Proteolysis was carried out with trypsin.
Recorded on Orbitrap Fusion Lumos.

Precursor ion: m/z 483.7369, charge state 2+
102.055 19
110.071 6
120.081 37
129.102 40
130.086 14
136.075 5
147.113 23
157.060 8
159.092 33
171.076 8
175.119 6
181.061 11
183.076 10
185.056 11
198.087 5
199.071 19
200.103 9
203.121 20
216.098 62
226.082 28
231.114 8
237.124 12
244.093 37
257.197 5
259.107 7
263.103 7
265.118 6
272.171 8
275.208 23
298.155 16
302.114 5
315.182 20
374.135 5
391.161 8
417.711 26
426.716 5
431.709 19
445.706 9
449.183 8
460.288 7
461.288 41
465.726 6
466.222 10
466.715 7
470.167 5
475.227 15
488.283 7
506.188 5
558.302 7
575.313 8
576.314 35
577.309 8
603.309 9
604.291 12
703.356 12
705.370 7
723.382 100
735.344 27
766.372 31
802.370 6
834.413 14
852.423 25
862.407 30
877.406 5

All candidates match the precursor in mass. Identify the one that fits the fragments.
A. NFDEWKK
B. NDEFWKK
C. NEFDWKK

Answer: C
b and y ions with a match: 7 for A, 6 for B and 10 for C.

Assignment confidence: secure, 99%
Annotated peaks: y5 at 723.382, a2 at 216.098, y3 at 461.288, y1-H2O at 129.102, immonium F at 120.081, b2 at 244.093, y4 at 576.314, immonium W at 159.092, b2-H2O at 226.082, y6-H2O^2+ at 417.711, y6 at 852.423, y1 at 147.113, y2 at 275.208, internal WK at 315.182, immonium E at 102.055, precursor-NH3^2+ at 475.227, y1-NH3 at 130.086, y6-H2O at 834.413, internal FDW at 449.183, b3 at 391.161, internal FD at 263.103, y4-H2O at 558.302, y5-H2O at 705.370, y2-H2O at 257.197, y6^2+ at 426.716, b3-NH3 at 374.135, internal DW at 302.114, b4 at 506.188